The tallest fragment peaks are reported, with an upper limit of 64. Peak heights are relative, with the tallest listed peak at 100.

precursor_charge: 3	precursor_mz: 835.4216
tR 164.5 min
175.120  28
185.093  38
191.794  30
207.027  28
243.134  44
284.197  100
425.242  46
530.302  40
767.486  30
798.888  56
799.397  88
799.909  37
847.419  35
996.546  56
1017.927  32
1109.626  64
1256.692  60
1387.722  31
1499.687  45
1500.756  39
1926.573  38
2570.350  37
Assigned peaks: y1 at 175.12; y5 at 530.30; y14^2 at 798.89; y15^2 at 847.42; b4 at 425.24
Possible peptides:
1. (-17.03)-QLSLELGSPPPSTFENFFVAANR - 60%
Neutral mass: 2503.243 Da

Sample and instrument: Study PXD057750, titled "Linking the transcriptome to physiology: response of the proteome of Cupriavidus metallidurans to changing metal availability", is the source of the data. Sampled organism(s): Cupriavidus metallidurans CH34. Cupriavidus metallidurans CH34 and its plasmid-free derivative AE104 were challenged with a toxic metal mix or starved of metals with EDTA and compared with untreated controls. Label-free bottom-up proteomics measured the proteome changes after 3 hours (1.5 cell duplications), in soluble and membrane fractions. The protein sample was treated with trypsin for digestion. Run on Orbitrap Exploris 480, fragmented with HCD.